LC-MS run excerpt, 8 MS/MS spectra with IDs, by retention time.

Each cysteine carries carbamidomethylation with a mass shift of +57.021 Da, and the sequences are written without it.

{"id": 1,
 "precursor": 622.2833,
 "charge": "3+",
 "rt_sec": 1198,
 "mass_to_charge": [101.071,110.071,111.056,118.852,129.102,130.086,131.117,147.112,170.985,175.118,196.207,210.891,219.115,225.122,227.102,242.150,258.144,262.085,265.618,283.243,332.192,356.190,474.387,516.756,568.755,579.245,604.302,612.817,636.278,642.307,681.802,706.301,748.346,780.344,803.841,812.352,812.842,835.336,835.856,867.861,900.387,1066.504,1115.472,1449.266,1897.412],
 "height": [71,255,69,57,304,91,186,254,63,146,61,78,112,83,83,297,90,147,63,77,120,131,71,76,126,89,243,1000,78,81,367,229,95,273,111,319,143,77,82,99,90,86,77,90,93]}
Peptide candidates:
  IQNM[Oxidation]PEVHGHPGEM[Oxidation]EK (90%)
Interpreted peaks: 101.071 -> immonium Q, 110.071 -> immonium H, 129.102 -> y1-H2O+, 130.086 -> y1-NH3+, 147.112 -> y1+, 225.122 -> b2-NH3+, 242.150 -> b2+, 258.144 -> y2-H2O+, 356.190 -> b3+, 568.755 -> y10++, 642.307 -> y6-CH4SO+, 681.802 -> y12++, 706.301 -> y6+, 780.344 -> y14-CH4SO++, 803.841 -> y14-NH3++, 812.352 -> y14++, 867.861 -> y15-NH3++, 900.387 -> y8+

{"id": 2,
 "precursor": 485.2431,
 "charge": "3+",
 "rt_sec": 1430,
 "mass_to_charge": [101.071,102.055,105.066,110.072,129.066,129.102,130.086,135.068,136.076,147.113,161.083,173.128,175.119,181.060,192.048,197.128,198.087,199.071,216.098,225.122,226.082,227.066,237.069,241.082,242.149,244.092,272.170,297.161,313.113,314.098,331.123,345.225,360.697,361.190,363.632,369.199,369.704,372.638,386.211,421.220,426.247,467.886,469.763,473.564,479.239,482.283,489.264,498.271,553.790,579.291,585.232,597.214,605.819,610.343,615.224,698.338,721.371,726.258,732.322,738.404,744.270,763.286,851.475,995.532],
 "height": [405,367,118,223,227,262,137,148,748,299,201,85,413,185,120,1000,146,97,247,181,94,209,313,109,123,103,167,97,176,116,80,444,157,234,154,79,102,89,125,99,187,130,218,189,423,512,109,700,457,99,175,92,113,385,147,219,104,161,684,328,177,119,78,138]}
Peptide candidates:
  QDSQGSLQQHGIR (99%)
Interpreted peaks: 101.071 -> a1+, 110.072 -> immonium H, 175.119 -> y1+, 216.098 -> a2+, 226.082 -> b2-H2O+, 227.066 -> b2-NH3+, 242.149 -> internal LQ, 244.092 -> b2+, 297.161 -> y5-NH3++, 313.113 -> b3-H2O+, 314.098 -> b3-NH3+, 331.123 -> b3+, 345.225 -> y3+, 361.190 -> y6-NH3++, 369.704 -> y6++, 426.247 -> y7++, 469.763 -> y8++, 479.239 -> prec-H2O+++, 482.283 -> y4+, 489.264 -> y9-H2O++, 498.271 -> y9++, 553.790 -> y10-NH3++, 585.232 -> b6-H2O+, 605.819 -> y11++, 610.343 -> y5+, 721.371 -> y6-NH3+, 738.404 -> y6+, 851.475 -> y7+, 995.532 -> y9+

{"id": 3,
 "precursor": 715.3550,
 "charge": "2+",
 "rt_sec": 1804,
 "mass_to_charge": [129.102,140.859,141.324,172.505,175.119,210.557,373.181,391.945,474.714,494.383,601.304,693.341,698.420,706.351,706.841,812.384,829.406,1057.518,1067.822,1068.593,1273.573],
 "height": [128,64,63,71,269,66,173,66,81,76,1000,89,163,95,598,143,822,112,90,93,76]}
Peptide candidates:
  RTDELVDGPNASR (90%)
Interpreted peaks: 175.119 -> y1+, 373.181 -> b3+, 601.304 -> y6+, 706.351 -> prec-H2O++, 706.841 -> prec-NH3++, 812.384 -> b7-NH3+, 829.406 -> b7+, 1057.518 -> y10+

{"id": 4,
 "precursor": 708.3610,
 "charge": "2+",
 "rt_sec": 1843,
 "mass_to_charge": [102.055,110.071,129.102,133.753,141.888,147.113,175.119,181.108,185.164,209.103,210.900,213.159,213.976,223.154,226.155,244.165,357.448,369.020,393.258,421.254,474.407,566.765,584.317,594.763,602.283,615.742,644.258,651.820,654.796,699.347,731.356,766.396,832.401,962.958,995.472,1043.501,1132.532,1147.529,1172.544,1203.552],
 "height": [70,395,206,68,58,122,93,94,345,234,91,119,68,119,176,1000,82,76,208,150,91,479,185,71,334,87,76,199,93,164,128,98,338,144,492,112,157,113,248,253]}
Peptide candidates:
  IVAHYTTEAGEPK (99%)
Interpreted peaks: 102.055 -> immonium E, 110.071 -> immonium H, 129.102 -> y1-H2O+, 147.113 -> y1+, 181.108 -> internal AH-CO, 185.164 -> a2+, 209.103 -> internal AH, 213.159 -> b2+, 226.155 -> y2-H2O+, 244.165 -> y2+, 393.258 -> a4+, 421.254 -> b4+, 566.765 -> y10++, 584.317 -> b5+, 602.283 -> y11++, 651.820 -> y12++, 699.347 -> prec-H2O++, 731.356 -> y7+, 832.401 -> y8+, 995.472 -> y9+, 1043.501 -> b10+, 1132.532 -> y10+, 1172.544 -> b11+, 1203.552 -> y11+

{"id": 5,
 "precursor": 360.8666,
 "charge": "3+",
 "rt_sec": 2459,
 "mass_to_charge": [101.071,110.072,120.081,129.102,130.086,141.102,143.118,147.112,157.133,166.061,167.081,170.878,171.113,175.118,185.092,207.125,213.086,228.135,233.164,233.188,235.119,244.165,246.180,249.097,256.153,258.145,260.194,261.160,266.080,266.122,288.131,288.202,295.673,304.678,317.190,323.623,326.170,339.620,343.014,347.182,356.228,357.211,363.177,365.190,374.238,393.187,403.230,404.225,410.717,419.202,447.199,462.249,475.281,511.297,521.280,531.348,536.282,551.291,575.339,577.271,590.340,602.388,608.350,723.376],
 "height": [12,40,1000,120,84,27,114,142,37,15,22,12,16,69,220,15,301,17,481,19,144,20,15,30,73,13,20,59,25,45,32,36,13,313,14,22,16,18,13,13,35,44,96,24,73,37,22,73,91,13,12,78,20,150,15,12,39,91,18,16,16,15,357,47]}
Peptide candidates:
  FLPDPHQVK (99%)
Interpreted peaks: 101.071 -> immonium Q, 110.072 -> immonium H, 120.081 -> immonium F, 129.102 -> y1-H2O+, 130.086 -> y1-NH3+, 147.112 -> y1+, 185.092 -> internal PD-CO, 207.125 -> internal PH-CO, 213.086 -> internal PD, 228.135 -> internal QV, 233.164 -> a2+, 235.119 -> internal PH, 246.180 -> y2+, 256.153 -> y4++, 261.160 -> b2+, 266.122 -> internal HQ, 304.678 -> y5++, 326.170 -> internal LPD, 356.228 -> y3-H2O+, 357.211 -> y3-NH3+, 363.177 -> internal PHQ, 365.190 -> internal HQV, 374.238 -> y3+, 410.717 -> y7++, 447.199 -> internal PDPH, 511.297 -> y4+, 608.350 -> y5+, 723.376 -> y6+

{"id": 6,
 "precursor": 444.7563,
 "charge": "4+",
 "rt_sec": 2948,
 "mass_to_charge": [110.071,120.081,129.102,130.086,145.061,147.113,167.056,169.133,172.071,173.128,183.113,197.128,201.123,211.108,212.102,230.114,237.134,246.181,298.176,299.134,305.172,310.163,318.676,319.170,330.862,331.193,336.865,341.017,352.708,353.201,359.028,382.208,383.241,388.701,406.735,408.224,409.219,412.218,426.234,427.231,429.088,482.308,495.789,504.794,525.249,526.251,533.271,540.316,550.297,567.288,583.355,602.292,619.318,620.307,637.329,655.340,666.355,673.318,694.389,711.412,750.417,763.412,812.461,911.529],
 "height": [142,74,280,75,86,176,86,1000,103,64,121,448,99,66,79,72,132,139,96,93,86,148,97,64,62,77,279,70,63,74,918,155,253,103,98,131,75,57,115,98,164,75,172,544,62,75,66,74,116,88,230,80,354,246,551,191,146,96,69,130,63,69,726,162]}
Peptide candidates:
  EVKPNSLPVTQTVHVK (99%)
Interpreted peaks: 110.071 -> immonium H, 129.102 -> y1-H2O+, 130.086 -> y1-NH3+, 147.113 -> y1+, 169.133 -> internal PV-CO, 197.128 -> internal PV, 201.123 -> a2+, 211.108 -> b2-H2O+, 212.102 -> internal PN, 230.114 -> internal TQ, 237.134 -> internal VH, 246.181 -> y2+, 298.176 -> internal SLP, 299.134 -> internal PNS, 319.170 -> b6-H2O++, 336.865 -> y9+++, 383.241 -> y3+, 406.735 -> y7++, 412.218 -> internal PNSL, 426.234 -> internal PVTQ, 427.231 -> internal KPNS, 482.308 -> y4+, 495.789 -> y9-H2O++, 504.794 -> y9++, 550.297 -> b5-H2O+, 583.355 -> y5+, 637.329 -> b6-H2O+, 655.340 -> b6+, 694.389 -> y6-NH3+, 711.412 -> y6+, 750.417 -> b7-H2O+, 812.461 -> y7+, 911.529 -> y8+

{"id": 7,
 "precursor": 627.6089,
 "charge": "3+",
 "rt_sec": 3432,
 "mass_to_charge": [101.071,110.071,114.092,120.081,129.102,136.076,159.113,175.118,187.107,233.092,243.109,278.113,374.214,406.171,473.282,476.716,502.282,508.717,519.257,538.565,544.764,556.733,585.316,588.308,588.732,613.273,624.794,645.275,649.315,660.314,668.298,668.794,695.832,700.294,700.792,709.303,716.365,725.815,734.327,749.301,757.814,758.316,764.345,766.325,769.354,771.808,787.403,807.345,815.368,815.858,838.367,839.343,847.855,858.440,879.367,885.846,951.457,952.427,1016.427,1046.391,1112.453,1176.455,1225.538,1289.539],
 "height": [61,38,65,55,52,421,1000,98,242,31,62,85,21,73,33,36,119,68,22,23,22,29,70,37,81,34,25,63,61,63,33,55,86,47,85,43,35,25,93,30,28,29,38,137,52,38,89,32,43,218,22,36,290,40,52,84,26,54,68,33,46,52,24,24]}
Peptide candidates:
  SVYNQLCHDDM[Oxidation]PMVR (95%)
Interpreted peaks: 101.071 -> immonium Q, 110.071 -> immonium H, 136.076 -> immonium Y, 159.113 -> a2+, 175.118 -> y1+, 187.107 -> b2+, 243.109 -> internal NQ, 278.113 -> internal YN, 406.171 -> internal YNQ, 476.716 -> y8-CH4SO++, 502.282 -> y4+, 508.717 -> y8++, 519.257 -> internal YNQL, 556.733 -> y9-CH4SO++, 585.316 -> y5-CH4SO+, 588.732 -> y9++, 613.273 -> y10-CH4SO++, 645.275 -> y10++, 649.315 -> y5+, 700.294 -> y11-H2O++, 700.792 -> y11-NH3++, 709.303 -> y11++, 734.327 -> y12-CH4SO++, 757.814 -> y12-NH3++, 758.316 -> y12-NH3++ isotope, 764.345 -> y6+, 766.325 -> y12++, 815.368 -> y7-CH4SO+, 815.858 -> y13-CH4SO++, 839.343 -> y13-NH3++, 847.855 -> y13++, 879.367 -> y7+, 952.427 -> y8-CH4SO+, 1016.427 -> y8+, 1112.453 -> y9-CH4SO+, 1176.455 -> y9+, 1225.538 -> y10-CH4SO+, 1289.539 -> y10+

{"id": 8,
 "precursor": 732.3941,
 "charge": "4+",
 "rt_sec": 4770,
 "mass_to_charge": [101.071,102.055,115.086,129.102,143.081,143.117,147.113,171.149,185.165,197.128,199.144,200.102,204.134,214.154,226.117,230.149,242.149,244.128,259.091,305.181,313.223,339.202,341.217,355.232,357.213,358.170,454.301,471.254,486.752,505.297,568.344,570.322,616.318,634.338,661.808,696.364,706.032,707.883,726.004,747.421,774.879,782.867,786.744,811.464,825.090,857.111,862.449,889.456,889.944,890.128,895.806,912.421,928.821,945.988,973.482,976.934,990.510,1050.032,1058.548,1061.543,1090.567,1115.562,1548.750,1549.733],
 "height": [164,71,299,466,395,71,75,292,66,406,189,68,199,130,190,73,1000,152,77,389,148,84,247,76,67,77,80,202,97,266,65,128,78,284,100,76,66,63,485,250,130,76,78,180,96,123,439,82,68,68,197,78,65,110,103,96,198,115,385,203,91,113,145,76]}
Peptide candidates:
  AAVVLDKNPQLTKPDFQAQDLESITGK (99%)
Interpreted peaks: 101.071 -> immonium Q, 102.055 -> immonium E, 115.086 -> a2+, 129.102 -> y1-H2O+, 143.081 -> b2+, 147.113 -> y1+, 171.149 -> internal VV-CO, 199.144 -> internal VV, 200.102 -> internal QA, 204.134 -> y2+, 214.154 -> a3+, 226.117 -> internal PQ, 230.149 -> internal TK, 242.149 -> b3+, 244.128 -> internal DK, 305.181 -> y3+, 313.223 -> a4+, 339.202 -> internal PQL, 341.217 -> b4+, 357.213 -> internal LDK, 358.170 -> internal DKN, 454.301 -> b5+, 471.254 -> internal LDKN, 486.752 -> y9-H2O++, 505.297 -> y5+, 568.344 -> internal PQLTK, 634.338 -> y6+, 706.032 -> y19+++, 747.421 -> y7+, 774.879 -> y14++, 786.744 -> y21+++, 811.464 -> b8+, 825.090 -> y22+++, 862.449 -> y8+, 889.456 -> y16++, 895.806 -> y24+++, 928.821 -> y25+++, 945.988 -> y17++, 973.482 -> y9-NH3+, 990.510 -> y9+, 1050.032 -> y19-NH3++, 1058.548 -> y19++, 1061.543 -> y10+, 1090.567 -> b20++, 1115.562 -> y20++, 1548.750 -> y14+

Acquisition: The sample comes from Marchantia polymorpha. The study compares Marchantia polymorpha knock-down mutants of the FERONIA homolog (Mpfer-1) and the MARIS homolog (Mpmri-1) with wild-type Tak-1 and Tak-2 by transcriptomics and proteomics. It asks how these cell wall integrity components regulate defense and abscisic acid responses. Conditions of this sample: run type: fraction series; material: thallus with rhizoids; pooled conditions: Tak-1, Tak-2, Mpfer-1, Mpmri-1; extract: strong cation exchange fractionation; fraction: SCX fraction 8. The peptides result from digestion with trypsin. For these measurements the instrument was Q Exactive Plus and fragmentation was done by HCD.